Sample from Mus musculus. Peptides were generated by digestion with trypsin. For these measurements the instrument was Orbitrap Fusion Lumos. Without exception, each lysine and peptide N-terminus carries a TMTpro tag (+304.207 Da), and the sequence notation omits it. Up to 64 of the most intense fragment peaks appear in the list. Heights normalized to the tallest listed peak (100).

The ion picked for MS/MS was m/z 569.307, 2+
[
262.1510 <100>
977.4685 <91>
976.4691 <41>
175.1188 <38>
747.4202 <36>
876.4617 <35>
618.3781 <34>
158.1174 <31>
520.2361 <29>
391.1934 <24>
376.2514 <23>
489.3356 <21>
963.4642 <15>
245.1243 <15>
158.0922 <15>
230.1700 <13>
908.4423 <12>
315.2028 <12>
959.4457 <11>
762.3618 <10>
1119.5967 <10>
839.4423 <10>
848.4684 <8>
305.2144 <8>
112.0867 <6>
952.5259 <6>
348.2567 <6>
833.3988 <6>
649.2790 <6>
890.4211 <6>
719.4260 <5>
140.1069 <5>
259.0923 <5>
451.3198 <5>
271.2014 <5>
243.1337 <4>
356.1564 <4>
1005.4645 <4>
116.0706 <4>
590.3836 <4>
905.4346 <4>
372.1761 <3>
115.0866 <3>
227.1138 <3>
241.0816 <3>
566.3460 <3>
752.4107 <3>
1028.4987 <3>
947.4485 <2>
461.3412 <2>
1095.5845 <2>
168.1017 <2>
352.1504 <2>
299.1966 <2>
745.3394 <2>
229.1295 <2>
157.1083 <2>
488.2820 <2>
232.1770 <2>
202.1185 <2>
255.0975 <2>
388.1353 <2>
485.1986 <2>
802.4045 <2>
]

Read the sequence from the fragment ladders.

At charge 2+, a precursor m/z of 569.307 gives a neutral mass of 1136.599 Da.

y ladder as read from the C-terminus, with water plus a proton (19.018) as the base:
y1 175.1188: +156.1010 = R
y2 262.1510: +87.0322 = S
y3 391.1934: +129.0424 = E
y4 520.2361: +129.0427 = E
y5 649.2790: +129.0429 = E
y6 762.3618: +113.0828 = L/I
Mass difference, last y ion to MH+: 375.24 = A with the terminal +304.21

The b-ion series, read from the N-terminus, with a start of 1.007 (one proton):
b1 376.2514: +375.2441 = A with the terminal +304.21
b2 489.3356: +113.0842 = L/I
b3 618.3781: +129.0425 = E
b4 747.4202: +129.0421 = E
b5 876.4617: +129.0415 = E
What is left from the last b ion to MH+ less water: 243.13 = a mass that would fit R + S

The match is the peptide ALEEESR. Its calculated mass is 1136.600 Da. Telling L from I takes more than these masses.

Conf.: very high
Ions assigned: y1 = 175.1188 | y2 = 262.1510 | y3 = 391.1934 | y4 = 520.2361 | y5 = 649.2790 | y6 = 762.3618 | b1 = 376.2514 | b2 = 489.3356 | b3 = 618.3781 | b4 = 747.4202 | b5 = 876.4617 | y1-H2O = 157.1083 | y1-NH3 = 158.0922 | y2-NH3 = 245.1243 | y6-NH3 = 745.3394 | a1 = 348.2567 | a2 = 461.3412 | a3 = 590.3836 | a4 = 719.4260 | a5 = 848.4684 | internal EE-H2O = 241.0816 | internal LE = 243.1337 | internal EE = 259.0923 | internal LEE = 372.1761 | internal EEE = 388.1353 | imm. R-NH3 = 112.0867 | cleaved tag = 305.2144